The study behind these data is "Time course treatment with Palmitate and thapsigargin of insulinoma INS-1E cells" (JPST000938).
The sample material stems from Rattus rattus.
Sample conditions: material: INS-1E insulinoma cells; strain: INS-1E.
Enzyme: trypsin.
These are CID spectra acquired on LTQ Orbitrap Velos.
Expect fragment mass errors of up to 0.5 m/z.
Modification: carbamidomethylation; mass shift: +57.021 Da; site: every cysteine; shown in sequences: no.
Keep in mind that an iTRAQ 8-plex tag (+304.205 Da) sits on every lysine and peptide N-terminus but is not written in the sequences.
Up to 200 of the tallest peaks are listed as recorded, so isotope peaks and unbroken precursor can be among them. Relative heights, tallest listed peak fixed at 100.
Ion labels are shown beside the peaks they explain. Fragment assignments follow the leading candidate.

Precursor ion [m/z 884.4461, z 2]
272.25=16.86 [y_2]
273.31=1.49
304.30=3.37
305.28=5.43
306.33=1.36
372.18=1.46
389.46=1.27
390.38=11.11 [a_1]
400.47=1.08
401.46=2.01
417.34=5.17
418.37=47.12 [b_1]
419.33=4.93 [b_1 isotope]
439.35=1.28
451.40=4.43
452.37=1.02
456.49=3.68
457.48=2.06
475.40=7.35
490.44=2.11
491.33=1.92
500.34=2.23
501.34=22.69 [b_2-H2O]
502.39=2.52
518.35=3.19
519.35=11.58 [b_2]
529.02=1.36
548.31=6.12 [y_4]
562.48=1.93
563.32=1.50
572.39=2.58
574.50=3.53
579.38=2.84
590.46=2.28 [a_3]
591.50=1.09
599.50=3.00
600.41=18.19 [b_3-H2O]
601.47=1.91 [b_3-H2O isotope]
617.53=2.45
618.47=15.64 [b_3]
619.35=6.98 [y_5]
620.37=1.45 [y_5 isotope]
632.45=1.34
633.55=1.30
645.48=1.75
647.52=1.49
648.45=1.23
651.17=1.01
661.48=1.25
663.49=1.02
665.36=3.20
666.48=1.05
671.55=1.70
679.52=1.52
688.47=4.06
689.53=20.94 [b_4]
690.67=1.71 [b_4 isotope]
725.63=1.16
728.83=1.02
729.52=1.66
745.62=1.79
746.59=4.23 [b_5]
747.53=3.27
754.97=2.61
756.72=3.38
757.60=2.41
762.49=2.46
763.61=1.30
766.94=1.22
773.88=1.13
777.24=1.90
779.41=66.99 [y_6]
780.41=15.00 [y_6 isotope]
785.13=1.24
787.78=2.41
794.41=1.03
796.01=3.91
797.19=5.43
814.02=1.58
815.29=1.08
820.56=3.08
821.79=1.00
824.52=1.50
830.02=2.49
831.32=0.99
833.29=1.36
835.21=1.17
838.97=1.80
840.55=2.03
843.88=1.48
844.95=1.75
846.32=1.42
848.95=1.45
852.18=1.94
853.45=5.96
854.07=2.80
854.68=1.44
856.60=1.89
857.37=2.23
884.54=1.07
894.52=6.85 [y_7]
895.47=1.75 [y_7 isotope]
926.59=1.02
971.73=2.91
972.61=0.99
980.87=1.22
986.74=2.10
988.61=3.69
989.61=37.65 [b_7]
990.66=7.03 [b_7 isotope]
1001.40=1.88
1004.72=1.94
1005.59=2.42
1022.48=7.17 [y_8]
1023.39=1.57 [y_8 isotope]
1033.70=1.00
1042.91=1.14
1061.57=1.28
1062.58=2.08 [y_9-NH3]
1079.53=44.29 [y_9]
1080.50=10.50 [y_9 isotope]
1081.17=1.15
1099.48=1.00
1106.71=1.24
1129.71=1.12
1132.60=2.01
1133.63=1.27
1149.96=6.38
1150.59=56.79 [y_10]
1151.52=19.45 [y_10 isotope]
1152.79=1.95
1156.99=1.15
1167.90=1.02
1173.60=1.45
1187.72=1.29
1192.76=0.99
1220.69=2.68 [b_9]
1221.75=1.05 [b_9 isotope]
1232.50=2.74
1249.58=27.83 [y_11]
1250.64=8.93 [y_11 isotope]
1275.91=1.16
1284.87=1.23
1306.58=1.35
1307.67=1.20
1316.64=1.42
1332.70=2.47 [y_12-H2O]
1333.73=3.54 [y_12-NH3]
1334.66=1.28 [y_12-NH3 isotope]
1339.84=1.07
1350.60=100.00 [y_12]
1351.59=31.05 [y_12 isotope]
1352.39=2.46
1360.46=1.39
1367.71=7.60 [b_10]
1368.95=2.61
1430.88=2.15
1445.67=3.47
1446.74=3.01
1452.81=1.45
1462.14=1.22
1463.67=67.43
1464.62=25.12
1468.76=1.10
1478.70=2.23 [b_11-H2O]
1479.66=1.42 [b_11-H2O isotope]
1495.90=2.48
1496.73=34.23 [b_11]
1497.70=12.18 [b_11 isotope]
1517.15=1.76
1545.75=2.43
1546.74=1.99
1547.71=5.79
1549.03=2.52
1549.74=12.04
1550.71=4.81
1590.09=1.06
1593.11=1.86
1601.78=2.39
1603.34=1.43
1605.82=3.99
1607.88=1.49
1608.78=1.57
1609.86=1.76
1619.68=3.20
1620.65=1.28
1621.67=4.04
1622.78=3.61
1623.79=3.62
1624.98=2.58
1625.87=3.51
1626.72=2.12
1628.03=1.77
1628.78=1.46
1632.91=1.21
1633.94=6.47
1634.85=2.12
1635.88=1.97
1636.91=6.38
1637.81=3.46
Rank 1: ITVAGQDCAFEPR (probable, 90%)
PTMs: only the fixed ones | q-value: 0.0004 | Observed mass: 1766.878 Da | Order not shown by the fragments: P12-R13